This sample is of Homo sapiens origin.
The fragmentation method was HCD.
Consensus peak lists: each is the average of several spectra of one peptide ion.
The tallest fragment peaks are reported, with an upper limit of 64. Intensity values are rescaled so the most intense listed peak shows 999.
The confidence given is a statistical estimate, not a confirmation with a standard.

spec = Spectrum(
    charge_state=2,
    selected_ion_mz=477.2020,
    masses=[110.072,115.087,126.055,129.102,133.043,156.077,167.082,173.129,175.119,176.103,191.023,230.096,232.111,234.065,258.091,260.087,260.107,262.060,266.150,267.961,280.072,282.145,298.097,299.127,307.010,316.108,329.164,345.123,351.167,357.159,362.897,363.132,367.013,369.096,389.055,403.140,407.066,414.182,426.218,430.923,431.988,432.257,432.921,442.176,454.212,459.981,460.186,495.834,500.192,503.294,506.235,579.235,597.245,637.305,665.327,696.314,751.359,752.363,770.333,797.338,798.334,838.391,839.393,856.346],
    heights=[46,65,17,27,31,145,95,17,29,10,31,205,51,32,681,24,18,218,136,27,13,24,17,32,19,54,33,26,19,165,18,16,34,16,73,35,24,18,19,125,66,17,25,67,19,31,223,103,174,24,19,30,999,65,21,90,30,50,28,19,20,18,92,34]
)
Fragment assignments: 597.245 [y5]; 258.091 [b2]; 230.096 [a2]; 500.192 [y4]; 357.159 [b3]; 156.077 [y1]; 696.314 [y6]; 442.176 [int PPSC(+57.02)]; 316.108 [y2]; 232.111 [int C(+57.02)V-CO]; 110.072 [H immonium]; 403.140 [y3]; 856.346 [y7]; 329.164 [a3]; 299.127 [y5 2+]; 133.043 [C(cam) immonium]; 579.235 [y5-H2O]; 770.333 [a7]; 345.123 [int PSC(+57.02)]; 282.145 [int PPS]; 798.334 [b7]; 454.212 [b4]; 426.218 [a4]; 260.107 [int C(+57.02)V]; 298.097 [y2-H2O]
Proposed sequence: PC(+57.02)VPPSC(+57.02)H
Est. probability: 99%
Other contenders: n/a
Chemical formula: C39H60N12O12S2